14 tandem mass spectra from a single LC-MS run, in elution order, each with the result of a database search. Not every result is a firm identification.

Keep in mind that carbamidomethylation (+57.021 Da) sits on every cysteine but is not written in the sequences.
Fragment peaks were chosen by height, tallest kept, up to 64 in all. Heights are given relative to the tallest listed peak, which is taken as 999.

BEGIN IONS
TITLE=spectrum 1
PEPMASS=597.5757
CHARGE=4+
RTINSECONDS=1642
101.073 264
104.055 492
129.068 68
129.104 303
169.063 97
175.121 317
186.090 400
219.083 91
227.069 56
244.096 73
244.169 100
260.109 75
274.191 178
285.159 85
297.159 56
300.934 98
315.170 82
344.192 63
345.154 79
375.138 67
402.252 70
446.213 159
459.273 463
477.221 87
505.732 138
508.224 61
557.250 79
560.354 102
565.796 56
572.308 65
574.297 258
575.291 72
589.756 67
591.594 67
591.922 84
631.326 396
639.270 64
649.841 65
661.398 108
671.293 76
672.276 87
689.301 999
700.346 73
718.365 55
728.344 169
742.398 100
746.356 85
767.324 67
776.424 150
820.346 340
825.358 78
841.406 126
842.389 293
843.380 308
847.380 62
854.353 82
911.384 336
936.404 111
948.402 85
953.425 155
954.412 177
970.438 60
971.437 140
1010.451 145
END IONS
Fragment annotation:
Imm-Q 101.073
y1-H2O 129.104
b6 2+ 344.192
y6 560.354
y7 661.398
b15 2+ 742.398
y8 776.424
Possible peptides:
#1 KIKDSN[Deamidated]GTEKPVGGAQDTGTGVVK	55%

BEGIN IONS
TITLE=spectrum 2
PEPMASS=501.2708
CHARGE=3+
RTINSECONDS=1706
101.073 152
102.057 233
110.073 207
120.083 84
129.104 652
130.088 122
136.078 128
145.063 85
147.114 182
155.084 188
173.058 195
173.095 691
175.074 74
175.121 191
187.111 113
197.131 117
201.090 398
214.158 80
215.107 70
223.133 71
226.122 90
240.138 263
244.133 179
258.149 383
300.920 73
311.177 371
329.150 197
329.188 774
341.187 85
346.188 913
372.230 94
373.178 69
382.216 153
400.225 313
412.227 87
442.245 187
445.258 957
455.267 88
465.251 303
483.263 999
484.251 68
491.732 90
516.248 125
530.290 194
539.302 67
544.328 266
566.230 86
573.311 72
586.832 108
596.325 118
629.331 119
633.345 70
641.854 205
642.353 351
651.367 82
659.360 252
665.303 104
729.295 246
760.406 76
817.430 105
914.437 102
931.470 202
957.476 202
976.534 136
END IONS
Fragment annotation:
Imm-Q 101.073
Imm-E 102.057
a2 173.095
y1 175.121
b2 201.090
y4 2+ 223.133
b3 329.150
y3 346.188
internal GTDV 373.178
y4 445.258
y10 2+ 530.290
y5 544.328
y11 2+ 586.832
y12-H2O 2+ 641.854
y12-NH3 2+ 642.353
y6 659.360
y7 760.406
y8 817.430
y9 931.470
b9 957.476
Possible peptides:
#1 AEQIKNGTDVVGNR isolated at M+1	99%
Calculated monoisotopic mass: 1499.7692 Da
Backbone bonds with an ion: 11 of 13
Residues the ladder does not order: A1-E2, G12-N13

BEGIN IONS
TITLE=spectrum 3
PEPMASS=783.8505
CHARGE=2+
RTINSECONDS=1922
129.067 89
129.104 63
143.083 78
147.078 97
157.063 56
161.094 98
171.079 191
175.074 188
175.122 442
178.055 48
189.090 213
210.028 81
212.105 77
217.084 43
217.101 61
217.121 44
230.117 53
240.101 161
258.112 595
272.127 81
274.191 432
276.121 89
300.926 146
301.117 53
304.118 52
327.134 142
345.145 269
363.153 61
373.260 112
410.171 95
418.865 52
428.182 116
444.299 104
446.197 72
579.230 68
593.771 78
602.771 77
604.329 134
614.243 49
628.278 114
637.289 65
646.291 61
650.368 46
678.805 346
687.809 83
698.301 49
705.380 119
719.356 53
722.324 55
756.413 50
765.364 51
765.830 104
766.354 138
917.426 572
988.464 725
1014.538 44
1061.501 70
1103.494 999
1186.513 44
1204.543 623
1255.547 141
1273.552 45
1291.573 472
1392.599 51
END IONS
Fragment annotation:
a2 147.078
b2-H2O 157.063
internal ST-CO 161.094
internal ST-H2O 171.079
b2 175.074
y1 175.122
internal ST 189.090
internal TD 217.084
b3-H2O 258.112
y2 274.191
b3 276.121
internal STD 304.118
b4-H2O 345.145
b4 363.153
y3 373.260
y4 444.299
b5-H2O 446.197
b6 579.230
y11-H2O 2+ 593.771
y11 2+ 602.771
y5 604.329
y12-H2O 2+ 637.289
y12 2+ 646.291
y13-H2O 2+ 687.809
y6 705.380
y8 917.426
y9 988.464
y10 1103.494
y11 1204.543
y12-H2O 1273.552
y12 1291.573
Possible peptides:
#1 SSTSTDAN[Ammonia-loss]DTCAVVR	75%

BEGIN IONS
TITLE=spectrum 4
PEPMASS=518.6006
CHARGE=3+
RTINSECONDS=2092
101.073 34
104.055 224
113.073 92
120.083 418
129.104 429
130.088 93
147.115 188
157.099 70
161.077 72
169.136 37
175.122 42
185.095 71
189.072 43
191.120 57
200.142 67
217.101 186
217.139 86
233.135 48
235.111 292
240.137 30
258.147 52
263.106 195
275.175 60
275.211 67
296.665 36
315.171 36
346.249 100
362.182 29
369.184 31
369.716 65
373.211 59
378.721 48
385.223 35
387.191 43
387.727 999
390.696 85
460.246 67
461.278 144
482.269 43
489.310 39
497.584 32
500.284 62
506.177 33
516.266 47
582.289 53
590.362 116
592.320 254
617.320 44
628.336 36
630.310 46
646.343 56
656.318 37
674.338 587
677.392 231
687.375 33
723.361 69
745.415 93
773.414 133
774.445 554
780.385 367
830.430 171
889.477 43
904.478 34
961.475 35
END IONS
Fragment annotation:
Imm-M 104.055
y1-H2O 129.104
y1-NH3 130.088
y1 147.115
internal TGV-H2O 240.137
internal TGV 258.147
y2 275.211
y5 2+ 296.665
internal DAK 315.171
y3 346.249
y6 2+ 362.182
b3 385.223
y7 2+ 390.696
y4 461.278
b4 516.266
y5 592.320
b5 617.320
a6 646.343
b6 674.338
y6 723.361
a7 745.415
b7 773.414
y7 780.385
b8 830.430
b9 961.475
Possible peptides:
#1 LRDMTGVGMMDAKK isolated at M+1	99%
Calculated monoisotopic mass: 1551.7571 Da
Backbone bonds with an ion: 11 of 13
Source protein: Elongation factor Ts (tsf, A0AAW8RBL8)
Residues the ladder does not order: L1-D3

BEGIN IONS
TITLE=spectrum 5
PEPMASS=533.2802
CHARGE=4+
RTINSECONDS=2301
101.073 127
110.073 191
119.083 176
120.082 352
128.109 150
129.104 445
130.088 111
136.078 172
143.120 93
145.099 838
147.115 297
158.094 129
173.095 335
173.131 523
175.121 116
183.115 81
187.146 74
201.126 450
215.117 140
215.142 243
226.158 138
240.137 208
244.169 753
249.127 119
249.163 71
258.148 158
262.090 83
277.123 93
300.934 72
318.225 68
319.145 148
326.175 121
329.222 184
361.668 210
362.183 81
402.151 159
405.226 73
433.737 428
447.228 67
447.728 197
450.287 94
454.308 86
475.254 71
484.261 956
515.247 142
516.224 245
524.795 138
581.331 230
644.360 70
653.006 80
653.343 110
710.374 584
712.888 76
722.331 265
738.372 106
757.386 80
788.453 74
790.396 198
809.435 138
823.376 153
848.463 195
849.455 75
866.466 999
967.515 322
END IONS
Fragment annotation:
Imm-H 110.073
y1-H2O 129.104
y1-NH3 130.088
Imm-Y 136.078
a2 145.099
y1 147.115
b2 173.095
y2-H2O 226.158
y2 244.169
y4 454.308
y11 2+ 644.360
y17 3+ 653.006
y17 3+ M+1 653.343
p 3+ 710.374
y12 2+ 712.888
y15 2+ 848.463
Possible peptides:
#1 TATCSALHGYKLENEPIPK isolated at M+1	90%
Calculated monoisotopic mass: 2128.0623 Da
Backbone bonds with an ion: 7 of 18
Residues the ladder does not order: T1-A2, T3-C4, S5-L7, G9-E15, P16-I17

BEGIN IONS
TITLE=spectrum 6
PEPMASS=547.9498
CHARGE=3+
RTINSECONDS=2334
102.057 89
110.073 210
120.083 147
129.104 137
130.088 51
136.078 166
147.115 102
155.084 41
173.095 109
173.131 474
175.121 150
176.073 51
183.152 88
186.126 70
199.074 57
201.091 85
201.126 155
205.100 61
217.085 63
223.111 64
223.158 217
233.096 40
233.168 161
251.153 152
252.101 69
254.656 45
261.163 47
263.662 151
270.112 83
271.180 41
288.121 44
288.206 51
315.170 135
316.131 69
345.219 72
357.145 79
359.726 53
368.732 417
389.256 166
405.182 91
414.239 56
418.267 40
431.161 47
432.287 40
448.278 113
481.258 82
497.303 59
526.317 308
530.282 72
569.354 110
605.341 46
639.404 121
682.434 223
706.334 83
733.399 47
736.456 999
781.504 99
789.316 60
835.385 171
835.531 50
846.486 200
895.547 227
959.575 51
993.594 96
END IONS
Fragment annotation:
Imm-E 102.057
Imm-H 110.073
Imm-Y 136.078
a2 173.095
internal TV-CO 173.131
y1 175.121
y3-H2O 2+ 186.126
internal ES[Dehydrated] 199.074
b2 201.091
internal TV 201.126
internal S[Dehydrated]Y-CO 205.100
internal SE 217.085
internal LH-CO 223.158
internal S[Dehydrated]Y 233.096
internal LH 251.153
b3-H2O 252.101
y4-H2O 2+ 254.656
y4 2+ 263.662
b3 270.112
y2-NH3 271.180
internal EGT 288.121
y2 288.206
y6-H2O 2+ 359.726
y6 2+ 368.732
y3 389.256
y7 2+ 418.267
y13 3+ 481.258
y9 2+ 497.303
y4 526.317
y11 2+ 605.341
y5 639.404
y6 736.456
b8-H2O 789.316
y7 835.531
y9 993.594
Possible peptides:
#1 AES[Dehydrated]YSEGTVPLHTLR	80%

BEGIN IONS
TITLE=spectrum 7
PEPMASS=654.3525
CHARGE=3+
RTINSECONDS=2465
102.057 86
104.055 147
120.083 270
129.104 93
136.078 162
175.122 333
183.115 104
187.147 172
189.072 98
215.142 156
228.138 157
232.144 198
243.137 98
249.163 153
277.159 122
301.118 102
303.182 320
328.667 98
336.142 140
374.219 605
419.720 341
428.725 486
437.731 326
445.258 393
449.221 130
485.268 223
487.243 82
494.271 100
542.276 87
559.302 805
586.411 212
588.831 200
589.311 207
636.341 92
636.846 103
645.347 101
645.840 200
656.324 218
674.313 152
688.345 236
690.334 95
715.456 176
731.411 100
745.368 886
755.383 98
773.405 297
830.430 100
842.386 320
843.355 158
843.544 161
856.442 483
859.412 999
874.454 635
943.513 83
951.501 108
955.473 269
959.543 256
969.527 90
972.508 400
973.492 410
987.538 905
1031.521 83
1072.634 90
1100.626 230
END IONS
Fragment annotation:
a1 102.057
Imm-Y 136.078
y1 175.122
internal TI-CO 187.147
internal TI 215.142
internal QV 228.138
y2 232.144
internal NGE 301.118
y3 303.182
b5-H2O 2+ 328.667
y4 374.219
b7-H2O 2+ 428.725
b7 2+ 437.731
y5 445.258
b3 449.221
b8-H2O 2+ 485.268
b8 2+ 494.271
y6-NH3 542.276
y6 559.302
b5-H2O 656.324
y7 688.345
y8 745.368
b6 773.405
y9-NH3 842.386
b7-H2O 856.442
y9 859.412
b7 874.454
y10-NH3 955.473
a8 959.543
b8-H2O 969.527
y10 972.508
b8 987.538
a9 1072.634
b9 1100.626
Possible peptides:
#1 EYRPQVTILNGENAAAGR isolated at M+2	99%
Calculated monoisotopic mass: 1957.9970 Da
Backbone bonds with an ion: 13 of 17
Residues the ladder does not order: E1-R3, P4-V6

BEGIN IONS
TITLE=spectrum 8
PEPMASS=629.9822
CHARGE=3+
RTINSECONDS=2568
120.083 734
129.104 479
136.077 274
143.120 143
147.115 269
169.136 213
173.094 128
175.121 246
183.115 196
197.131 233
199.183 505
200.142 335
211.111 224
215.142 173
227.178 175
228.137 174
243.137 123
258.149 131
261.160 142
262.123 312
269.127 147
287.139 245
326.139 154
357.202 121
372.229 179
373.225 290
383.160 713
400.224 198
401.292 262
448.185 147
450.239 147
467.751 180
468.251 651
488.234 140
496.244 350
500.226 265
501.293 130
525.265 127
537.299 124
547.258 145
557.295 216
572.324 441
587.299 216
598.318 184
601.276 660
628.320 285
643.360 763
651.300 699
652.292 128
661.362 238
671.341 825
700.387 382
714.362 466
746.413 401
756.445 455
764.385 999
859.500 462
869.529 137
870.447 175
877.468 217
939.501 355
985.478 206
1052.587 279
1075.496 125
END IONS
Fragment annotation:
Imm-F 120.083
y1 175.121
internal PMK 357.202
internal KDGV 400.224
b4 448.185
y4 500.226
b5 547.258
y10 2+ 557.295
y5 601.276
internal PMKDGV 628.320
y12 2+ 671.341
y6 714.362
y8 870.447
y9 985.478
b10 1075.496
Possible peptides:
#1 ADFNVPMKDGVITND[Dehydrated]NR	80%

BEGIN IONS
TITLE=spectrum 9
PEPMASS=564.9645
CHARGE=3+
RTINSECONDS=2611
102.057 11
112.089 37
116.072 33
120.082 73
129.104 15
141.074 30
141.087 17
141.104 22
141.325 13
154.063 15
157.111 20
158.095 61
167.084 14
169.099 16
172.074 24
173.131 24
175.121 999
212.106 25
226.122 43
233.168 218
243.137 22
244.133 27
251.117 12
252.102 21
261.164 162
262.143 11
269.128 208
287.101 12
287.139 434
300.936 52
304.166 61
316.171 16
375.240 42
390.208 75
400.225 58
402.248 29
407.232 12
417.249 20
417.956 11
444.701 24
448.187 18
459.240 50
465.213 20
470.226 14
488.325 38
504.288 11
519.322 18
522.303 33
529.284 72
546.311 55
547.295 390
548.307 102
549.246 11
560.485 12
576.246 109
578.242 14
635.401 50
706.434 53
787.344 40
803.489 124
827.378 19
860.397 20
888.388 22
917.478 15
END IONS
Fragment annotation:
Imm-R-NH3 112.089
Imm-F 120.082
y1-H2O 157.111
y1-NH3 158.095
y1 175.121
internal PAF 316.171
y3 375.240
y7 2+ 402.248
b7 2+ 444.701
b3 448.187
y4 488.325
b4 576.246
y5 635.401
y6 706.434
b6 787.344
y7 803.489
a7 860.397
b7 888.388
Possible peptides:
#1 RMCQPNTPAFILSR isolated at M+2	99%
Calculated monoisotopic mass: 1689.8443 Da
Backbone bonds with an ion: 9 of 13
Source protein: HPr kinase/phosphorylase (hprK, A0AAW8RBD6)
Residues the ladder does not order: R1-C3, P5-N6, L12-S13

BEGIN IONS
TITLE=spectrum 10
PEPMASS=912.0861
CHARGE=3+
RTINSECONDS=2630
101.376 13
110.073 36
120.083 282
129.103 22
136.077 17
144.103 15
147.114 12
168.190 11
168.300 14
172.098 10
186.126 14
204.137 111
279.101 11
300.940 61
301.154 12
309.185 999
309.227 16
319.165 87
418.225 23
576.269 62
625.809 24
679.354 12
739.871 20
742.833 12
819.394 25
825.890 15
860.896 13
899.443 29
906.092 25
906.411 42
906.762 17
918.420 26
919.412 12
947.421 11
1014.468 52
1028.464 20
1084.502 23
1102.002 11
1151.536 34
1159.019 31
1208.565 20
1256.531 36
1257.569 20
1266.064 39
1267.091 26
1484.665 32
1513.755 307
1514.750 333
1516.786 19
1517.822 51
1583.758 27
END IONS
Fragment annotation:
Imm-H 110.073
Imm-F 120.083
y1-H2O 129.103
Imm-Y 136.077
y1 147.114
y2-H2O 186.126
y2 204.137
b2 279.101
y3-H2O 301.154
y3 319.165
y10 2+ 576.269
y11 2+ 625.809
y6 679.354
y13 2+ 739.871
b13 2+ 742.833
y15 2+ 825.890
b15 2+ 860.896
y8 899.443
p-H2O 3+ 906.092
p-NH3 3+ 906.411
b16 2+ 918.420
y9 1014.468
b18 2+ 1028.464
b9 1084.502
b19 2+ 1102.002
y10 1151.536
b20 2+ 1159.019
b21 2+ 1208.565
b11 1256.531
b22-NH3 2+ 1257.569
b22 2+ 1266.064
b13 1484.665
Possible peptides:
#1 YDTTQGRFDGDVEVHDGYFNVN[Deamidated]GK	90%
Calculated monoisotopic mass: 2733.1943 Da
Precursor mass error: +15.4 ppm
Backbone bonds with an ion: 13 of 23
Source protein: Glyceraldehyde-3-phosphate dehydrogenase (gap, A0A2R7ZY66)
Residues the ladder does not order: Y1-D2, T3-D9, G10-D11, V12-E13, G17-Y18

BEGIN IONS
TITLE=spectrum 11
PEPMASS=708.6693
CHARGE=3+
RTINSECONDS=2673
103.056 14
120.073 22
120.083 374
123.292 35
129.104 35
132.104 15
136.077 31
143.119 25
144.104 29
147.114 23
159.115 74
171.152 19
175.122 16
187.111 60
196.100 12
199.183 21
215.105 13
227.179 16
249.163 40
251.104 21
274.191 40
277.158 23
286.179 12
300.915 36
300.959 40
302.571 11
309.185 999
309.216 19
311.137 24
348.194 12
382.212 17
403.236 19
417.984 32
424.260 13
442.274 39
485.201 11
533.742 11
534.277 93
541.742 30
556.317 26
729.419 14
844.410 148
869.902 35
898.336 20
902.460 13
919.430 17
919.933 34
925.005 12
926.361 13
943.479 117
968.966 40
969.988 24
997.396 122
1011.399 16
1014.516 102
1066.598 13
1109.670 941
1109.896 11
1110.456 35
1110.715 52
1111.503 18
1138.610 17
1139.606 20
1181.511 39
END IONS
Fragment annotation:
y1 175.122
a2 187.111
b2 215.105
y2 274.191
y3 403.236
y4 534.277
y8 844.410
b8 926.361
y9 943.479
b9 997.396
y10 1014.516
b11 1181.511
Possible peptides:
#1 VDSENHEDAIAVN[Ammonia-loss]GGVMEVR	70%

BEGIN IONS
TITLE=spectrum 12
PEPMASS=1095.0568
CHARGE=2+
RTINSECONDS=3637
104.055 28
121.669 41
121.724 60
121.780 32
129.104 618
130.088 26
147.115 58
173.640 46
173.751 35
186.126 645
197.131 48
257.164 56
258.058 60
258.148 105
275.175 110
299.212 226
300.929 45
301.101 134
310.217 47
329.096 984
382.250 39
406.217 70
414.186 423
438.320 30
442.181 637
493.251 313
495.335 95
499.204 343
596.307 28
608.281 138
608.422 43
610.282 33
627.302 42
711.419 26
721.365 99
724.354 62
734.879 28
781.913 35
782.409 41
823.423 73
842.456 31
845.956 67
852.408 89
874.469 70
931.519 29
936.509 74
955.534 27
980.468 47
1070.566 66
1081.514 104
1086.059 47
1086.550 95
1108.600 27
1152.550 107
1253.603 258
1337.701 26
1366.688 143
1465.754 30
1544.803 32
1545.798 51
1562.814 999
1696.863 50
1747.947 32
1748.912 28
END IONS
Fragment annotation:
Imm-M 104.055
y1-H2O 129.104
y1-NH3 130.088
y1 147.115
internal GK 186.126
internal PV 197.131
y2-H2O 257.164
b2 258.058
y2-NH3 258.148
y2 275.175
internal LGK 299.212
a3 301.101
internal PVI 310.217
b3 329.096
internal GKPV 382.250
y3 406.217
a4 414.186
b4 442.181
y4 493.251
b5 499.204
y5 608.281
b6 627.302
y6 721.365
b7 724.354
b14 2+ 734.879
y14 2+ 781.913
b15-H2O 2+ 782.409
b8 823.423
y15 2+ 845.956
y7 852.408
y16 2+ 874.469
b9 936.509
y8 980.468
y9 1081.514
p-H2O 2+ 1086.059
p-NH3 2+ 1086.550
b11 1108.600
y10 1152.550
y11 1253.603
b13 1337.701
y12 1366.688
y13 1465.754
y14-H2O 1544.803
y14-NH3 1545.798
y14 1562.814
b16 1696.863
Possible peptides:
#1 CN[Ammonia-loss]ALGKPVITATQMLDSMQK	75%

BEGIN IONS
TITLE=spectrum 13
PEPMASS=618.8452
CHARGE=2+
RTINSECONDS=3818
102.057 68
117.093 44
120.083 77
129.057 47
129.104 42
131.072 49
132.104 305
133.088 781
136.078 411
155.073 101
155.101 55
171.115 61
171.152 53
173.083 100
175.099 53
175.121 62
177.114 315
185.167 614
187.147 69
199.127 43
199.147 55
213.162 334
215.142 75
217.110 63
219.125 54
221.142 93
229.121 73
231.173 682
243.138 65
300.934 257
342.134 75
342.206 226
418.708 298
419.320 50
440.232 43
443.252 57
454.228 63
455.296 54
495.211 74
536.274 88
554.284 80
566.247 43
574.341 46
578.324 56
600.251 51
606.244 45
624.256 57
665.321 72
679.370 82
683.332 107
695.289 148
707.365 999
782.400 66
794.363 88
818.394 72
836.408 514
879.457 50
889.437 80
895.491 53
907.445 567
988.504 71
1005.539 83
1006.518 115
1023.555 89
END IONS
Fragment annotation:
Imm-E 102.057
y1 132.104
internal AV 171.115
internal VV-CO 171.152
a2 185.167
internal VV 199.147
b2 213.162
internal EI-CO 215.142
internal VE 229.121
y2 231.173
internal EI 243.138
b3 342.206
b4 455.296
internal EIVE[Cation:Al] 495.211
y6-H2O 665.321
a6 679.370
y6 683.332
b6 707.365
y7 782.400
b7-H2O 818.394
b7 836.408
a8 879.457
b8-H2O 889.437
y8 895.491
b8 907.445
b9-H2O 988.504
b9 1006.518
Possible peptides:
#1 LVEIVEEAVVI + an aluminium ion in place of three protons (+23.958 Da) (site open)	90%
Source protein: Small ribosomal subunit protein uS17 (rpsQ, A0A2R7ZTT8)

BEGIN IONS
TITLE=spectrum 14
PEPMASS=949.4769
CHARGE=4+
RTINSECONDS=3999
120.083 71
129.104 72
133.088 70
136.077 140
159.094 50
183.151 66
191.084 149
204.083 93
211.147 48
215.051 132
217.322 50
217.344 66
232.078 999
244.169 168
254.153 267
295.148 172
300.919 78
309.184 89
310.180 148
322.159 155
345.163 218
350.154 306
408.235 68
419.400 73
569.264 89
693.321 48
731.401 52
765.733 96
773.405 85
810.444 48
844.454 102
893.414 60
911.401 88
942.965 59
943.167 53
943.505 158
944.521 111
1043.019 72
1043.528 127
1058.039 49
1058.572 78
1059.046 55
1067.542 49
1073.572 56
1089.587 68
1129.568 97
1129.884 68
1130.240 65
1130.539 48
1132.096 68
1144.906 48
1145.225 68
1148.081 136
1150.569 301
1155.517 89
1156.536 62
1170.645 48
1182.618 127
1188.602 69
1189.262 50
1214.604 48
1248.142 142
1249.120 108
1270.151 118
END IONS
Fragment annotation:
Imm-F 120.083
y1-H2O 129.104
Imm-Y 136.077
a2 204.083
b2 232.078
y2 310.180
b3 345.163
y5 569.264
y22 3+ 765.733
y7 810.444
y18 2+ 942.965
y20 2+ 1043.019
y20 2+ M+1 1043.528
y10 1067.542
y22 2+ 1148.081
y32 3+ 1150.569
y24 2+ 1270.151
Possible peptides:
#1 ACIPEESIHSMPFPITVNDVASAIM[Oxidation]AADKIGSDYK isolated at M+1	90%
Calculated monoisotopic mass: 3792.8049 Da
Backbone bonds with an ion: 10 of 34
Source protein: Glycerol dehydrogenase (gldA, A0A2R8A444)
Residues the ladder does not order: A1-C2, P4-M11, P12-F13, P14-I15, T16-V17, N18-M25, A26-D28, K29-I30, G31-D33, Y34-K35

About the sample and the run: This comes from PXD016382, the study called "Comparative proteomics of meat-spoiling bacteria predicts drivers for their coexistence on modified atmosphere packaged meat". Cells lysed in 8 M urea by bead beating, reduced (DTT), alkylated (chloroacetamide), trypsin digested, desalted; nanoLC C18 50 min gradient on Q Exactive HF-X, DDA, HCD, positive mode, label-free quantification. The sample: material: bacterial cells; medium: meat simulation medium; time: exponential growth phase. Proteolytic enzyme: trypsin. Peptides were fragmented with HCD and the spectra were recorded on Q Exactive HF-X.